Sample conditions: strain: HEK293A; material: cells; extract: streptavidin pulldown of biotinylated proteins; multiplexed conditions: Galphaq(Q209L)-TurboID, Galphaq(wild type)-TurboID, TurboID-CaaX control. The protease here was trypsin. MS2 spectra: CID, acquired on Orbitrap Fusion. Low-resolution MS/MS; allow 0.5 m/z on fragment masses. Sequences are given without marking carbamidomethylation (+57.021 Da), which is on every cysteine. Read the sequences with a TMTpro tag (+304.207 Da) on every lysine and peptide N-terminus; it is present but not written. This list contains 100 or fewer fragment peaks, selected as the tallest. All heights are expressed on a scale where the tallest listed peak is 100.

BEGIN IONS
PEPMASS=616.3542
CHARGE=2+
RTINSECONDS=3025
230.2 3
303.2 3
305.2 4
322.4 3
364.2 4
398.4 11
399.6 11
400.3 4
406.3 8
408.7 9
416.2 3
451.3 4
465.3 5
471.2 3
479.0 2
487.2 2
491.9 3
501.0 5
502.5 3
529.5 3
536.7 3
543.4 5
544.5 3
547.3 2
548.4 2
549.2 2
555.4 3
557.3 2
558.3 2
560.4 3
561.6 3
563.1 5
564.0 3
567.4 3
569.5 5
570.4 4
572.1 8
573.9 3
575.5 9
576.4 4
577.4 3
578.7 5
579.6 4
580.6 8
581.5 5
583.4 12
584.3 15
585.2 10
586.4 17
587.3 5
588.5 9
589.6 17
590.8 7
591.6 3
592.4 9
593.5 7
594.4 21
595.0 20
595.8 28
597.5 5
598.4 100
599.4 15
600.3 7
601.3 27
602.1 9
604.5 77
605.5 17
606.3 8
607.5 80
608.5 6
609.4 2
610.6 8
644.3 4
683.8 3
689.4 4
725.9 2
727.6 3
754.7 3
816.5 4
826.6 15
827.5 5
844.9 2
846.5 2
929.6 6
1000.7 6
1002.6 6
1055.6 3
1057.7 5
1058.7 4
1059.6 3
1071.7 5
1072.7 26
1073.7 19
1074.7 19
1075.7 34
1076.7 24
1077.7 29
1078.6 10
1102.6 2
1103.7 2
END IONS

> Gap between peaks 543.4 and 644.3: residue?
Spacing 100.9 -> threonine (T), residue mass 101.0.

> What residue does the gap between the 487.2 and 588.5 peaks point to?
The residue mass of threonine (T) is 101.0, which matches the gap of 101.3.

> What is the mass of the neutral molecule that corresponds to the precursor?
1230.694 Da, where the mass equals 2 times (m/z − 1.00728).

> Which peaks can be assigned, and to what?
303.2,y3
416.2,y4
487.2,y5
588.5,y6
689.4,y7
826.6,y8
406.3,b1
543.4,b2
644.3,b3
816.5,b5
408.7,b5++
929.6,b6
1000.7,b7
1057.7,b8
607.5,p-H2O++
827.5,y8 isotope
1058.7,b8 isotope

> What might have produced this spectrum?
THTTALAGR - 99%

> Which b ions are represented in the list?
b1, b2, b3, b5, b6, b7 and b8.

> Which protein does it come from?
Serine/arginine repetitive matrix protein 2 (SRRM2, Q9UQ35), residues 286 to 294.

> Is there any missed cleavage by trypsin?
No, none.